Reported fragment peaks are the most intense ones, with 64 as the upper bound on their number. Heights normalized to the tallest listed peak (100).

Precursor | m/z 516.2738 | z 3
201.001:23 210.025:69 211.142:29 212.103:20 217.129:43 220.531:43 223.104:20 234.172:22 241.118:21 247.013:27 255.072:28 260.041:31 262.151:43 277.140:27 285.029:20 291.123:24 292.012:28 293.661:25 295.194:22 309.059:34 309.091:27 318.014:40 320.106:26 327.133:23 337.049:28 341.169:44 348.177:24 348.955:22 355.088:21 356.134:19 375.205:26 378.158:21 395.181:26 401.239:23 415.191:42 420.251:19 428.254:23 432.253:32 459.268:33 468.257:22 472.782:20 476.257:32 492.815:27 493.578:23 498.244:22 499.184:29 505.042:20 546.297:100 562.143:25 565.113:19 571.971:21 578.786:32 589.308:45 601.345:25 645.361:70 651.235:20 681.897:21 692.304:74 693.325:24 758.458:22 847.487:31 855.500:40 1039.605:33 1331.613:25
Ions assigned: 428.254 y8++; 459.268 y4+; 546.297 y5+; 645.361 y6+; 692.304 b6+; 855.500 y8+
Assignment: FQEMGVPIVSNIGR
P(correct): 90%
Other candidates: none close
PTMs: none
Chemical formula: C68H111N19O20S
Precursor error: +1.4 ppm
Intensity explained: 17%
Cleavages seen: 4 of 13
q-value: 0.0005
Protein: Small ribosomal subunit protein bS1m (MRP51, Q02950)
Neutral mass: 1545.800 Da
Residues whose order the peaks leave open: F1-V6, P7-I8, N11-R14

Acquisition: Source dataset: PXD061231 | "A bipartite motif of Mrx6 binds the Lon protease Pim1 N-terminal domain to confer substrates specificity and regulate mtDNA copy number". Organism(s): Saccharomyces cerevisiae. Sample details: material: mitochondria. Proteins were digested with trypsin. What were the spectra measured on? impact II. Fragment m/z values are singly charged equivalents where a charge could be assigned, and as recorded otherwise.